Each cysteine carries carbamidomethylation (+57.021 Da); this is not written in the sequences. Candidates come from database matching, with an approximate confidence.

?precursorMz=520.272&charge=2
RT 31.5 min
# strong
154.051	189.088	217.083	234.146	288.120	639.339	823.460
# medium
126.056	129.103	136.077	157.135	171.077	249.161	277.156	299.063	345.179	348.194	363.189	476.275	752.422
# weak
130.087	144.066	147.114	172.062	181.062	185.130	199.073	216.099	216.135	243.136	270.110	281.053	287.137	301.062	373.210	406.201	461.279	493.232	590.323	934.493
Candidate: SQ(+0.98)AIYLESK (confidence 99%)
Modifications: deamidation on Q2
Chemical formula: C46H74N10O17
Intensity explained: 82%
Bonds covered: 7 of 8
Neutral mass: 1038.529 Da
Order not shown by the fragments: S1-Q2
Identified fragments:
147.114  y1 +K
234.146  y2 +S
363.189  y3 +E
476.275  y4 +L
639.339  y5 +Y
752.422  y6 +I
823.460  y7 +A
217.083  b2 +SQ(+0.98)
288.120  b3 +A
129.103  y1-H2O
130.087  y1-NH3
216.135  y2-H2O
345.179  y3-H2O
934.493  y8-H2O
199.073  b2-H2O
270.110  b3-H2O
189.088  a2
157.135  internal-AI-CO
185.130  internal-AI
243.136  internal-LE
249.161  internal-IY-CO
277.156  internal-IY
348.194  internal-AIY
406.201  internal-YLE
461.279  internal-AIYL
493.232  internal-YLES
136.077  imm Y

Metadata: The specimen is from Homo sapiens. Digest: trypsin. Fragment ions were generated by HCD.